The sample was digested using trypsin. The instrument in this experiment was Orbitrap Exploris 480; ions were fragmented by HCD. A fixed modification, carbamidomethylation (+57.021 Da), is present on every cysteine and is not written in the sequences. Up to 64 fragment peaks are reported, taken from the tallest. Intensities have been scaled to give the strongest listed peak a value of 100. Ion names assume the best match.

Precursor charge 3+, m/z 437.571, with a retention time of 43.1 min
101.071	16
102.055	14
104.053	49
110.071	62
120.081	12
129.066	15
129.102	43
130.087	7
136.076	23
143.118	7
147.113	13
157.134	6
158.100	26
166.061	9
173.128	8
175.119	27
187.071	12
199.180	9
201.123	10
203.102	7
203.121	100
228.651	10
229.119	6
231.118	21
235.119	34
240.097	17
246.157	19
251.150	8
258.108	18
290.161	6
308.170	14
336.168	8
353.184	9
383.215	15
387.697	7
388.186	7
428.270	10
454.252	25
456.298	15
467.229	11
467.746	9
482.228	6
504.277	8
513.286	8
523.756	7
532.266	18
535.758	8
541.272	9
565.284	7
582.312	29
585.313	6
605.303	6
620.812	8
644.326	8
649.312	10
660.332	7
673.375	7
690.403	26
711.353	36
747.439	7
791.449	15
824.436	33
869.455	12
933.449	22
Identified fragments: Imm-H (110.071), y1 (175.119), b2 (187.071), y4^2 (228.651), y2 (246.157), y4 (456.298), y9-H2O^2 (504.277), y9^2 (513.286), y6-NH3 (673.375), y6 (690.403), y7 (791.449)
Leading candidate: ADVPHTPHPLAR - 99%
Mods: none
Intensity explained: 20%
Measured neutral mass: 1309.691 Da
Specificity: one end was not made by the enzyme
Stretches of unproven order: A1-D2, P4-H5, P7-H8, P9-L10